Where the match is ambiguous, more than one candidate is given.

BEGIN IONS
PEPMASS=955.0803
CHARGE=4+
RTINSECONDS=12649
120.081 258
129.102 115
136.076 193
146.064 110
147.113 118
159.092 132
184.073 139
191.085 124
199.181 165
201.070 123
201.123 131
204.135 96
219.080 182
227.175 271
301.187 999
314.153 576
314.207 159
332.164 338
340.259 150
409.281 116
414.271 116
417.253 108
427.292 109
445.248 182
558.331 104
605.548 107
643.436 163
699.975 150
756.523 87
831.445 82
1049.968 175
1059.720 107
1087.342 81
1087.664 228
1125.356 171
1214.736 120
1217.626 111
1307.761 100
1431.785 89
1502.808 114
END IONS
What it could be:
1) MSLLLLVVSALHILILILLFVATLDKSWWTLPGK (90%)
Molecular formula: C187H306N40O42S
Cleavages seen: 10 of 33
Organism: Homo sapiens
Observed mass: 3816.292 Da
Marked peaks: 120.081 is imm. F; 129.102 is y1-H2O; 147.113 is y1; 159.092 is imm. W; 191.085 is a2; 199.181 is internal-LL-CO; 201.070 is b2-H2O; 201.123 is internal-SL; 204.135 is y2; 219.080 is b2; 227.175 is internal-LL; 301.187 is y3; 314.153 is b3-H2O; 314.207 is internal-SLL; 332.164 is b3; 340.259 is internal-LLL; 414.271 is y4; 417.253 is a4; 427.292 is internal-SLLL; 445.248 is b4; 558.331 is b5; 1217.626 is y10; 1502.808 is y13

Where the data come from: Species: Homo sapiens. Conditions of this sample: material: cells. Peptides were produced with trypsin as the protease. The fragmentation method was HCD.